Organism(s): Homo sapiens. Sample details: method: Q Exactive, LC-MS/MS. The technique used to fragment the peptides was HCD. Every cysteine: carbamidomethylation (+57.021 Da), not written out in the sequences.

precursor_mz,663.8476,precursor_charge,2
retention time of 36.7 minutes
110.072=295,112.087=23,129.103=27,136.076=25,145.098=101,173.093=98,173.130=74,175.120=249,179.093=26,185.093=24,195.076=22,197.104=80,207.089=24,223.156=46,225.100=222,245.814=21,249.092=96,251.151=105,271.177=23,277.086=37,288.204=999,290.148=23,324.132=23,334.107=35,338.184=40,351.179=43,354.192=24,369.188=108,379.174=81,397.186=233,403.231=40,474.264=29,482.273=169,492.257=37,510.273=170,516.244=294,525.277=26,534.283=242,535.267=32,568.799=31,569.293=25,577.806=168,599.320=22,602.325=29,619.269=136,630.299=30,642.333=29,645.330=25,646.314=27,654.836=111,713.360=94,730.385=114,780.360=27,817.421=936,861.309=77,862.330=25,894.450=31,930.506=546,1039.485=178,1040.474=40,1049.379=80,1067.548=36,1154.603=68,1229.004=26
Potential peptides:
1. TASHLSQQADLR [99%]
Precursor mass error: +8.9 ppm; Backbone bonds with an ion: 10 of 11; Neutral mass: 1325.681 Da; Order taken from the database: T1-A2
Fragment ions:
mz,ion
110.072,H immonium
112.087,R-NH3 immonium
145.098,a2
173.093,b2
175.120,y1
197.104,int(SH-CO)
207.089,int(SH-H2O)
223.156,int(HL-CO)
225.100,int(SH)
251.151,int(HL)
271.177,y2-NH3
288.204,y2
290.148,b6-H2O^2+
338.184,int(SHL)
369.188,a4
379.174,b4-H2O
397.186,b4
403.231,y3
474.264,y4
482.273,a5
492.257,b5-H2O
510.273,b5
525.277,y9-H2O^2+
534.283,y9^2+
568.799,y10-H2O^2+
569.293,y10-NH3^2+
577.806,y10^2+
602.325,y5
654.836,precursor-H2O^2+
713.360,y6-NH3
730.385,y6
817.421,y7
930.506,y8
1039.485,b10
1067.548,y9
1154.603,y10